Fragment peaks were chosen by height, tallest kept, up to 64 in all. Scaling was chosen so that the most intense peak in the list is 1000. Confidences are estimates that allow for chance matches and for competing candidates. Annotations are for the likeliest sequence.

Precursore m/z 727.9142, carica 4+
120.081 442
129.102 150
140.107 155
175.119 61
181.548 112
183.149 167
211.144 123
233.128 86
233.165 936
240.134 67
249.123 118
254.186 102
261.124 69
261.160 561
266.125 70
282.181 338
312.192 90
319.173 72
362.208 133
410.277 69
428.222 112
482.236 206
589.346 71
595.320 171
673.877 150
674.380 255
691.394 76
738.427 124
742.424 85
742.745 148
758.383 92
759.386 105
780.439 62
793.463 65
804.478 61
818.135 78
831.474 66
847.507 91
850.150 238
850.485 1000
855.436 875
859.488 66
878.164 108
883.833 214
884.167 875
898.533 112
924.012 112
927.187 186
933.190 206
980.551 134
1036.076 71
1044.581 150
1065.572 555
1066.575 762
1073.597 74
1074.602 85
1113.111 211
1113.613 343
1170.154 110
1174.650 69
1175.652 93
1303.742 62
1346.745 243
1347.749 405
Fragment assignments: 175.119: y1; 319.173: y3; 482.236: y4; 595.320: y5; 758.383: y6; 855.436: y7; 428.222: y7(2+); 1065.572: y9; 1346.745: y11; 673.877: y11(2+); 261.160: b2; 362.208: b3; 804.478: b7-H2O; 1175.652: b10-NH3; 233.165: a2; 183.149: int PL-CO; 211.144: int PL; 233.128: int PY-CO; 249.123: int FT; 254.186: int PK(+56.03)-CO; 261.124: int PY; 266.125: int HQ; 282.181: int PK(+56.03); 312.192: int TPL; 410.277: int KPK(+56.03); 589.346: int PLLHQ; 120.081: imm F
Peptide: IFTPLLHQIELEKPK(+56.03)PIPYIYGSR
Confidence: 0.40
Could also be: something unlisted, 0.60
Measured neutral mass: 2907.628 Da

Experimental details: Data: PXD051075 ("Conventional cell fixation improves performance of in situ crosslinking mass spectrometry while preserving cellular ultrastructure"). Organisms in this study: Escherichia coli and Homo sapiens. Conditions of this sample: strain: A549; material: cells; treatment: no fixation; dose: 1 mM labeling reagent; time: 30 min labeling; medium: Ham's F-12K with 10% FBS. The digestion used trypsin. The fragmentation method was HCD, and the measurements were made on Orbitrap Eclipse.